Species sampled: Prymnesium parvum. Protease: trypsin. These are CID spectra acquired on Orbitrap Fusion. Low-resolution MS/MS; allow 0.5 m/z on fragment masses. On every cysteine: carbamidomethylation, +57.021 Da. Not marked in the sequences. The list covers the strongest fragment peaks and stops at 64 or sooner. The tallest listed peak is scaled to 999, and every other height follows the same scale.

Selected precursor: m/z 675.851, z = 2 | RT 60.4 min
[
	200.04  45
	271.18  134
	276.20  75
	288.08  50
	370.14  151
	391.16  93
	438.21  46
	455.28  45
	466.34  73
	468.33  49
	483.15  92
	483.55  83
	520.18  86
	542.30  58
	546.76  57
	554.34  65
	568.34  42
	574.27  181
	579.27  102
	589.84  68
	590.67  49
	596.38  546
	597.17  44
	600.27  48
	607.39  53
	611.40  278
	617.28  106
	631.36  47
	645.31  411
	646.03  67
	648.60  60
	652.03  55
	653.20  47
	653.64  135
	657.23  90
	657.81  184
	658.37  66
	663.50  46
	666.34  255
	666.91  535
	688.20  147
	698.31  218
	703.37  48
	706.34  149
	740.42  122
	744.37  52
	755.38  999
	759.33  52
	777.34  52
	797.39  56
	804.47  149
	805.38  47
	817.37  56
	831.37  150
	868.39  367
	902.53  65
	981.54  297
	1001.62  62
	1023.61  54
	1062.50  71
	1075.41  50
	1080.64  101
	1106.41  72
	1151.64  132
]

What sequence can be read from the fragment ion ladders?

The 2+ precursor at m/z 675.851 corresponds to a neutral mass of 1349.687 Da.

y ions: C-terminus first, starting mass water plus a proton (19.018):
y2 276.20: +257.18 = maybe A + W, or C(+57.02) + P, or E + K/Q, or R + T; order not shown
y3 391.16: +114.96 = D
y4 554.34: +163.18 = Y
y5 611.40: +57.06 = G
y6 698.31: +86.91 = S
y7 755.38: +57.07 = G
y8 868.39: +113.01 = L/I
y9 981.54: +113.15 = L/I
y10 1080.64: +99.10 = V
y11 1151.64: +71.00 = A
Gap between the last y ion and the whole peptide (MH+): 199.05 = maybe A + K/Q; order not shown

b ions in order from the N-terminus, measured from a proton (1.007):
b2 200.04: +199.03 = maybe A + K/Q; order not shown
b3 271.18: +71.14 = A
b4 370.14: +98.96 = V
b6 596.38: +226.24 = maybe E + P, or L/I + L/I; order not shown
b8 740.42: +144.04 = maybe G + S; order not shown
b9 797.39: +56.97 = G
b11 1075.41: +278.02 = maybe D + Y, or F + M, or M + M(+15.99); order not shown
The gap from the last b ion to the whole peptide (MH+, less water) is 257.27, which corresponds to maybe A + W, or C(+57.02) + P, or E + K/Q, or R + T; order not shown

Sequence with mass gaps: [gap 199.03]AVLLGSGYD[gap 257.18]. Each L may be isoleucine.

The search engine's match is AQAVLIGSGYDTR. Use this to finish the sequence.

AQ accounts for the 199.03 gap (calc. 199.096).
TR accounts for the 257.18 gap (calc. 257.149).
Total: 1349.694 Da calculated, 1349.687 Da from the precursor.

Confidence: very strong
Peak annotations:
* 755.38 = y7
* 596.38 = b6
* 666.91 = precursor-H2O++
* 868.39 = y8
* 981.54 = y9
* 611.40 = y5
* 698.31 = y6
* 370.14 = b4
* 271.18 = b3
* 1151.64 = y11
* 740.42 = b8
* 1080.64 = y10
* 391.16 = y3
* 276.20 = y2
* 466.34 = b5-NH3
* 1062.50 = y10-H2O
* 554.34 = y4
* 797.39 = b9
* 1075.41 = b11
* 455.28 = a5
* 200.04 = b2